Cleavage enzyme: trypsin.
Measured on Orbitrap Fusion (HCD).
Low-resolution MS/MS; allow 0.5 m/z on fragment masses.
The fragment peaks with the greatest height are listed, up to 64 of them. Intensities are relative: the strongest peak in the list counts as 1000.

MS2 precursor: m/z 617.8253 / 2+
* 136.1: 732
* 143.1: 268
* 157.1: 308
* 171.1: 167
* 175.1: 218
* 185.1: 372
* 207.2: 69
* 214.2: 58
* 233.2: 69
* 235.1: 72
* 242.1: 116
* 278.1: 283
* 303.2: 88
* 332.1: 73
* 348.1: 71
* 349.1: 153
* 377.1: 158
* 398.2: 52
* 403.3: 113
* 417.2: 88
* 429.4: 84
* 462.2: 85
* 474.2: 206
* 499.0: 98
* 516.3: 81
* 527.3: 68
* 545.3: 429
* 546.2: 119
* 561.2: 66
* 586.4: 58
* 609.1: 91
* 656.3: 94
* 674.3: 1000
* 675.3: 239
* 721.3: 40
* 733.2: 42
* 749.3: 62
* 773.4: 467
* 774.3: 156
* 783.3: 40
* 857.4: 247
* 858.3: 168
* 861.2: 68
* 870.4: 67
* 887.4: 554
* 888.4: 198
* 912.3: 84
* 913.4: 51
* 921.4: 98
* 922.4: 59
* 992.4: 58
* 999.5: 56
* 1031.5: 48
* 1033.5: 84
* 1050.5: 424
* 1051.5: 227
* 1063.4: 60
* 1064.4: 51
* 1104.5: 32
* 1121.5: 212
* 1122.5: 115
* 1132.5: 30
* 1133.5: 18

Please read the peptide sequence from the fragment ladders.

For precursor m/z 617.8253 and charge 2+: neutral mass 1233.636 Da.

y series read C-terminus first; origin at water plus a proton (19.018):
y ion 403.3: +384.3 = an unread stretch
y ion 474.2: +70.9 = A
y ion 545.3: +71.1 = A
y ion 674.3: +129.0 = E
y ion 773.4: +99.1 = V
y ion 887.4: +114.0 = N
y ion 1050.5: +163.1 = Y
y ion 1121.5: +71.0 = A
From the last y ion to the whole peptide (MH+): 113.1 = L/I

b ladder, starting at 1.007 for a proton, read from the N-terminus:
b2 185.1: +184.1 = a gap that may be A + L/I, or P + S (this step gives no order)
b3 348.1: +163.0 = Y
b4 462.2: +114.1 = N
b5 561.2: +99.0 = V

What the steps support is LAYNVEAA<384.3>; they leave the rest open. I and L are not distinguished.

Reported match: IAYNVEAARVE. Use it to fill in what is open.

RVE accounts for the 384.3 gap (calc. 384.212).
Whole peptide: calculated 1233.635 Da, measured 1233.636.

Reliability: 99%
Fragment assignments:
* 136.1 = immonium Y
* 157.1 = a2
* 185.1 = b2
* 348.1 = b3
* 403.3 = y3
* 462.2 = b4
* 474.2 = y4
* 527.3 = y5-H2O
* 545.3 = y5
* 546.2 = y5 isotope
* 561.2 = b5
* 609.1 = parent-H2O^2
* 656.3 = y6-H2O
* 674.3 = y6
* 675.3 = y6 isotope
* 773.4 = y7
* 774.3 = y7 isotope
* 870.4 = y8-NH3
* 887.4 = y8
* 888.4 = y8 isotope
* 1033.5 = y9-NH3
* 1050.5 = y9
* 1051.5 = y9 isotope
* 1104.5 = y10-NH3
* 1121.5 = y10
* 1122.5 = y10 isotope